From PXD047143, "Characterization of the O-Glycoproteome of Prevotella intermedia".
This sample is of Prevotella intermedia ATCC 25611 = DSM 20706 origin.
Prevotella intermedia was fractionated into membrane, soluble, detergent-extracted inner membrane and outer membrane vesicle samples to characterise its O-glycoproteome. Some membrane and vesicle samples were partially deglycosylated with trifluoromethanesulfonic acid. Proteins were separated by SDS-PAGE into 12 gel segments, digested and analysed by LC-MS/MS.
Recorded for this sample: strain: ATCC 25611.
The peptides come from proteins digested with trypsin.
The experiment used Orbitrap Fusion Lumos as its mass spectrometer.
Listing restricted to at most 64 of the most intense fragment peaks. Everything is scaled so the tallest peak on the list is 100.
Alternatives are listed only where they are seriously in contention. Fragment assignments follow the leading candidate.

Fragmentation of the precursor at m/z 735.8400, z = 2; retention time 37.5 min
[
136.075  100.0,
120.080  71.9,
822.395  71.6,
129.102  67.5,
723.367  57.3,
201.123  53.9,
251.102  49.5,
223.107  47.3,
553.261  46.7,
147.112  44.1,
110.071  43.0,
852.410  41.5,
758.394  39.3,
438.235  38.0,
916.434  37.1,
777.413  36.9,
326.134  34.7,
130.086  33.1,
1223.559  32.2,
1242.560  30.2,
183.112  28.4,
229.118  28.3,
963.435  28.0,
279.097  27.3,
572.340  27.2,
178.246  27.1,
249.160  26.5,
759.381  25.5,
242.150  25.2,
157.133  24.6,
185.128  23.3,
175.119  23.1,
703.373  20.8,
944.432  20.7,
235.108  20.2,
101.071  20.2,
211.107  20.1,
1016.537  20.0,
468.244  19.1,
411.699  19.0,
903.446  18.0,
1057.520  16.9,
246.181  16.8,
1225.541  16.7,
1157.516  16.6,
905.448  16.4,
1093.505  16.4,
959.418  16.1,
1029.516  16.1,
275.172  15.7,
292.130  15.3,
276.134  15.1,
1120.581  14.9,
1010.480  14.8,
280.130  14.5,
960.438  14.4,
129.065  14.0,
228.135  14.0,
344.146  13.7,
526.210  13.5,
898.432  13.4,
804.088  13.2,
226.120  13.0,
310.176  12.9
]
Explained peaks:
147.112  y1
275.172  y2
438.235  y3
553.261  y4
723.367  y6
852.410  y7
1242.560  y10
229.118  b2
344.146  b3
129.102  y1-H2O
130.086  y1-NH3
963.435  y8-NH3
1225.541  y10-NH3
211.107  b2-H2O
326.134  b3-H2O
201.123  a2
101.071  imm(Q)
120.080  imm(F)
136.075  imm(Y)
Candidate: EVDFQEAVDYQK, 99%
Modified residues: none
Chemical formula: C65H95N15O24
Theoretical neutral mass: 1469.6674 Da
Explained intensity: 42%
Cleavages seen: 8 of 11
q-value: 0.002
Source protein: Glutamate mutase epsilon subunit (glmE, A0A2A6ECZ2)
Organism: Prevotella intermedia